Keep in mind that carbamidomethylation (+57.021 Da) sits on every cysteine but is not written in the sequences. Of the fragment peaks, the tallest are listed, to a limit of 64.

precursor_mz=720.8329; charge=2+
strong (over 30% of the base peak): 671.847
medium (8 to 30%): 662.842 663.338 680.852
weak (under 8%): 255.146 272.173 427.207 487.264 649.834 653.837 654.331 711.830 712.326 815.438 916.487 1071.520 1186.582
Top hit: none found
Neutral mass: 1439.651 Da

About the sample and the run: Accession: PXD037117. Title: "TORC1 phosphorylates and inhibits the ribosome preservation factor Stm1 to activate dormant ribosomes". The study covers Saccharomyces cerevisiae and Homo sapiens. Sample details: extract: phosphopeptides (Fe(III)-IMAC enrichment). Note that the instrument was Orbitrap Fusion Lumos.